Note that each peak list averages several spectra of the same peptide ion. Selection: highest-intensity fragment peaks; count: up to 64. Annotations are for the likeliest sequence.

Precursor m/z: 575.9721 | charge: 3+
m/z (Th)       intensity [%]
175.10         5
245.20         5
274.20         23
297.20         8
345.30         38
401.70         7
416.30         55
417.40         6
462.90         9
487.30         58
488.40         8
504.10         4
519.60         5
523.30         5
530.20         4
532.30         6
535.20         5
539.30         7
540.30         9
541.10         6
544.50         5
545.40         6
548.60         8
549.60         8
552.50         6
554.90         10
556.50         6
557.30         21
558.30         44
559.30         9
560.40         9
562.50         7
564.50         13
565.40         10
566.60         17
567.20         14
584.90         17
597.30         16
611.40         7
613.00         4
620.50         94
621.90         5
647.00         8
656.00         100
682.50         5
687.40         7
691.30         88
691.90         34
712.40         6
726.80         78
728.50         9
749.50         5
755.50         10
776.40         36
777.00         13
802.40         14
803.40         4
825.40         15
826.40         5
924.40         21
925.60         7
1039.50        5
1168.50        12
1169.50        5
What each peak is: y1 (175.10), y2 (274.20), y3 (345.30), y4 (416.30), y5 (487.30), y6 (558.30), y7 (687.40), y8 (802.40), y8^2 (401.70), y12^2 (621.90), b6 (597.30), b7 (712.40), b8 (825.40), b9 (924.40), b9^2 (462.90), b10 (1039.50), b11 (1168.50), b11^2 (584.90), b12^2 (620.50), b13^2 (656.00), b14^2 (691.30), b15^2 (726.80), b16^2 (776.40), y6-H2O (540.30), y12-H2O^2 (613.00), y15-H2O^2 (749.50), b12-H2O^2 (611.40), b13-H2O^2 (647.00), b14-H2O^2 (682.50), y4 M+1 (417.40), y5 M+1 (488.40), y6 M+1 (559.30), y8 M+1 (803.40), b8 M+1 (826.40), b9 M+1 (925.60), b11 M+1 (1169.50)
First choice: LPDSAIDLVDEAAAAVR 99%
Mods: none; Elemental formula: C74H124N20O27; Stretches of unproven order: L1-A5

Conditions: Sample source (organism): Schizosaccharomyces pombe. These are CID spectra. Fragment masses are of low resolution, good to about 0.5 m/z.